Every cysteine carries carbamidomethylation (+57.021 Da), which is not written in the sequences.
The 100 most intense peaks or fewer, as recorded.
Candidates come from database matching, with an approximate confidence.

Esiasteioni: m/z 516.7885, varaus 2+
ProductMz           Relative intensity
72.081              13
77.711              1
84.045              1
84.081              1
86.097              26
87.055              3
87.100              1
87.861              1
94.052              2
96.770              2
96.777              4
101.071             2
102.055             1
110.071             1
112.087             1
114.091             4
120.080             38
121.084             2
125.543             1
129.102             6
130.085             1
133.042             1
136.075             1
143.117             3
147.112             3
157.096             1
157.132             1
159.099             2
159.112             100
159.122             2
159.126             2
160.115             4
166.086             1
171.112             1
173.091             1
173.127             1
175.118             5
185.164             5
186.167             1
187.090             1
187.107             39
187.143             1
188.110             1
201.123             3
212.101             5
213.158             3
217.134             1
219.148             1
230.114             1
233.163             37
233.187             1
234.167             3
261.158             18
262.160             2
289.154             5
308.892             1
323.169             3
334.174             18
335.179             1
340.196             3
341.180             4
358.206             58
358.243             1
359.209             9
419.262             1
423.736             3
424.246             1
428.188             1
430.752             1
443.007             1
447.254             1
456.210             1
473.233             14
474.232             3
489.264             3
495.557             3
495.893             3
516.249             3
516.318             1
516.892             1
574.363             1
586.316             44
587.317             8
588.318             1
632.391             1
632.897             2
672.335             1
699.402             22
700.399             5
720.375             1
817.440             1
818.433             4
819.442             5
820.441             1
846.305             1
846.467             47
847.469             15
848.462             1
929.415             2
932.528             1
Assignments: 72.081 imm. V | 84.081 imm. K-NH3 | 86.097 imm. L/I | 87.055 imm. N | 87.100 imm. L/I iso1 | 120.080 imm. F | 121.084 imm. F iso1 | 129.102 y1-H2O | 130.085 y1-NH3 | 147.112 y1 | 159.112 a2 | 160.115 a2 iso1 | 187.107 b2 | 188.110 b2 iso1 | 212.101 PN internal | 261.158 y2 | 262.160 y2 iso1 | 334.174 b3 | 335.179 b3 iso1 | 340.196 y3-H2O | 341.180 y3-NH3 | 358.206 y3 | 359.209 y3 iso1 | 419.262 a4 | 423.736 y7^2 | 447.254 b4 | 456.210 y4-NH3 | 473.233 y4 | 474.232 y4 iso1 | 489.264 FIID internal | 586.316 y5 | 587.317 y5 iso1 | 588.318 y5 iso2 | 699.402 y6 | 700.399 y6 iso1 | 846.467 y7 | 847.469 y7 iso1
Best hit: SVFIIDPNK - 0.99
PTMs: none
Monoisotopic mass: 1031.5651 Da
Mass error: -2.6 ppm
Backbone bonds with an ion: 7 of 8
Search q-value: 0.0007
Neutral mass: 1031.562 Da

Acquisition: The sample: organism: Synechococcus; treatment: cyanophage infection. Proteins were cut into peptides with trypsin. Instrument: Q Exactive; fragmentation: HCD.